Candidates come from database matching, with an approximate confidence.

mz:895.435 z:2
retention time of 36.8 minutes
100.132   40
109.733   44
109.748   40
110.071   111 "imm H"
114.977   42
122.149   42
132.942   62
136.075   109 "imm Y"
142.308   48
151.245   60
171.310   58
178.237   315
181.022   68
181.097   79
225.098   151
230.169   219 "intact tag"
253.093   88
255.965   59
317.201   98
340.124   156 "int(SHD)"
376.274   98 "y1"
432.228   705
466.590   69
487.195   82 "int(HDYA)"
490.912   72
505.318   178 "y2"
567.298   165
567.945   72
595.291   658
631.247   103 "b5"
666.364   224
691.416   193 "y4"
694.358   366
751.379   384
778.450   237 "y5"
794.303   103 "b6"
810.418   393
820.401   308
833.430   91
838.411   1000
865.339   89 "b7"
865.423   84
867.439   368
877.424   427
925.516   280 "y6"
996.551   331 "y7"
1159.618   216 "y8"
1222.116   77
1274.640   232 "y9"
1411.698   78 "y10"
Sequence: YQSHDYAFSSVEK[TMT6plex]
Confidence: confident
Alternatives: none close
Mods: a TMT 6/10/11-plex tag on K13
Bonds covered: 9 of 12
Protein: Prenylcysteine oxidase 1 (PCYOX1, A0ABI7X930)
Residues: 218-230
Organism: Felis catus

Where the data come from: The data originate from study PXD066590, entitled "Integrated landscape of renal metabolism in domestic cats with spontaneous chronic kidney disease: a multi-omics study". Material from Felis catus was analysed. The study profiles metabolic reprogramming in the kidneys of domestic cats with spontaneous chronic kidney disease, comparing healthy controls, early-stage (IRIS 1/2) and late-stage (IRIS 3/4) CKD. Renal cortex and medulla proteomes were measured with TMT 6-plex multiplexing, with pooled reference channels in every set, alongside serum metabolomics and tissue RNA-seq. The peptides result from digestion with trypsin. Mass spectrometer used: Orbitrap Fusion Lumos.